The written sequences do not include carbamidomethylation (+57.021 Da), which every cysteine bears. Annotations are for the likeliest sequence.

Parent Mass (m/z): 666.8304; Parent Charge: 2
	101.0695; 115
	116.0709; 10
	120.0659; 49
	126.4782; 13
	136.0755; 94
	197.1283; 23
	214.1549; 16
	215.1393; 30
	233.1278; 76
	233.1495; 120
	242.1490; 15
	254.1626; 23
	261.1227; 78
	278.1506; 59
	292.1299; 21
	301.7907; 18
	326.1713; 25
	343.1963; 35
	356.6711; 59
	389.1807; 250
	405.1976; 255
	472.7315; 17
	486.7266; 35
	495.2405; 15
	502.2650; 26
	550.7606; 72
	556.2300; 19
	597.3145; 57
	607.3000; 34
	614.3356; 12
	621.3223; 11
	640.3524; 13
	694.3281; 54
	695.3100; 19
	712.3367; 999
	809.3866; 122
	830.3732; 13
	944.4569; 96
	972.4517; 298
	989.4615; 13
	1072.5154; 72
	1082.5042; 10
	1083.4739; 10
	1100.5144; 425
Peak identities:
- y1 +T, 120.0659
- y2 +I, 233.1495
- y5 +PYQ, 621.3223
- b2 +RP, 254.1626
- b6, 597.3145
- b7 +D, 712.3367
- b7^2, 356.6711
- b8 +P, 809.3866
- b8^2, 405.1976
- b9 +Y, 972.4517
- b9^2, 486.7266
- b10 +Q, 1100.5144
- b10^2, 550.7606
- b11^2 +I, 607.3000
- y2-H2O, 215.1393
- y3-H2O, 343.1963
- b7-H2O, 694.3281
- b7-NH3, 695.3100
- b10-H2O, 1082.5042
- b10-NH3, 1083.4739
- a9, 944.4569
- a10, 1072.5154
- int. QI-CO, 214.1549
- int. PY-CO, 233.1278
- int. QI, 242.1490
- int. PY, 261.1227
- int. YQ, 292.1299
- int. PYQ, 389.1807
- int. PYQI, 502.2650
- imm(Q), 101.0695
- imm(Y), 136.0755
Peptide matches:
* RPASNADPYQIT (0.99)
Modified residues: none | Theoretical neutral mass: 1331.6470 Da | Mass error: -0.5 ppm | Matched intensity: 93% | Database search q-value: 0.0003 | Source protein: Glutamine synthetase (SMACR_06609, A0A8S8ZPY6) | Protein's organism: Sordaria macrospora | Specificity: one end was not made by the enzyme

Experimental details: Organism(s): Sordaria macrospora. Sample conditions: strain: R19027 (wild type); genotype: wild type; genome: PRJNA391581; material: mycelium; time: 7 days; medium: BMM liquid medium; method: trypsin digestion, pH 8. Digest: trypsin.